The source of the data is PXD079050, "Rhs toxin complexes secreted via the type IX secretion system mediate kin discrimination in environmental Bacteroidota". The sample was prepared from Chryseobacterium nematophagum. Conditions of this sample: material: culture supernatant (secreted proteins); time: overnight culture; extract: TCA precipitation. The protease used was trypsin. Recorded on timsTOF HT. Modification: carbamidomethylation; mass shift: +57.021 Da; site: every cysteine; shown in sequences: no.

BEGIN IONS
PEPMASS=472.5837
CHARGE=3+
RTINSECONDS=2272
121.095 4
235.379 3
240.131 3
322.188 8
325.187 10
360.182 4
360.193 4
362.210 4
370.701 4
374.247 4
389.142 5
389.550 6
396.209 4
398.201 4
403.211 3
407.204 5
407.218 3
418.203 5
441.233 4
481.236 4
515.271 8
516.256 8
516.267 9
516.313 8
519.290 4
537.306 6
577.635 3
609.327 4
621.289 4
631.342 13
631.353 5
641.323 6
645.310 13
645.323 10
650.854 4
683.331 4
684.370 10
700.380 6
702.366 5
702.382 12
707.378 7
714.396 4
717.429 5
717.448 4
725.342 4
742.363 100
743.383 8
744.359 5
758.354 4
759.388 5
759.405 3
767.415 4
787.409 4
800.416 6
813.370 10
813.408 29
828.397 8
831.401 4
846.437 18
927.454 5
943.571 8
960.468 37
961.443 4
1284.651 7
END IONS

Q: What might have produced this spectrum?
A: IQTIFAPEHGFR
Estimated confidence: 99%

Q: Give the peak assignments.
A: 322.19 is y2+ | 325.19 is b3-H2O+ | 362.21 is int TIF | 398.20 is y7-H2O++ | 407.20 is y7++ | 516.27 is y4+ | 645.31 is y5+ | 725.34 is y6-NH3+ | 742.36 is y6+ | 813.41 is y7+ | 960.47 is y8+ | 1284.65 is y11-H2O+

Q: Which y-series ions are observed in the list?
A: y2, y4, y5, y6, y7 and y8.

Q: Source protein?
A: DUF1343 domain-containing protein (D1631_07845, A0A3M7TJN6), residues 80 to 91 (not unique: other genes encoding it, 1).

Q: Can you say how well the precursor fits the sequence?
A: The computed m/z is 472.5859; the error is therefore -4.6 ppm.